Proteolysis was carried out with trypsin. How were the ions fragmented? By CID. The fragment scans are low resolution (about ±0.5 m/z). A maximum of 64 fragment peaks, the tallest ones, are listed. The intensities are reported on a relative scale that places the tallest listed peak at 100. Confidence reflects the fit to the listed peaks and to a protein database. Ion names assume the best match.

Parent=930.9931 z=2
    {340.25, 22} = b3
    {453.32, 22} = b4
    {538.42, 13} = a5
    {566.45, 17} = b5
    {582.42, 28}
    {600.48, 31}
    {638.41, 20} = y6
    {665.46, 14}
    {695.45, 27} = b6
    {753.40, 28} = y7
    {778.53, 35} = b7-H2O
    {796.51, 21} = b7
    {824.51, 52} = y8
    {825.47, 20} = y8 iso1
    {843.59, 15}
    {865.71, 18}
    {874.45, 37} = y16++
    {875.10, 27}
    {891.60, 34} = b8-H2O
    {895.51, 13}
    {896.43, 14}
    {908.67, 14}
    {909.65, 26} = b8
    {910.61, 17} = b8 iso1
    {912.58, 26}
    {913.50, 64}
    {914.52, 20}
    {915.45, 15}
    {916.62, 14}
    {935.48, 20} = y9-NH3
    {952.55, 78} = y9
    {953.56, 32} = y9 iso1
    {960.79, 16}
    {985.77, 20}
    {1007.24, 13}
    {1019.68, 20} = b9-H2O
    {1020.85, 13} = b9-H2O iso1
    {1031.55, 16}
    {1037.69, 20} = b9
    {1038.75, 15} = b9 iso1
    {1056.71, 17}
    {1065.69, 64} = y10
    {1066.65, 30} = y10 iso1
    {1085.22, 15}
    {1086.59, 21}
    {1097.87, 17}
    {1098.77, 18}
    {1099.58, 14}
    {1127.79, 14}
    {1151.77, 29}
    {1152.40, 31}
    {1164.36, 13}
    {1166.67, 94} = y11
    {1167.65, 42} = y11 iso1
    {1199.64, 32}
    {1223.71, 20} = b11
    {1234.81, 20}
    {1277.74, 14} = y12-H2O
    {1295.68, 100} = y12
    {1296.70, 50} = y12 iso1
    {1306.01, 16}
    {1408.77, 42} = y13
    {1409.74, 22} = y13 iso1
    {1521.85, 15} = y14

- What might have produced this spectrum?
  {"IPELLETIQADMFAAAK": 0.99}

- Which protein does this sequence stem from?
  proline--tRNA ligase (CHLRE_10g429100v5, A0A2K3D9Q8), residues 443 to 459.

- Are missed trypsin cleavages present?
  There are none.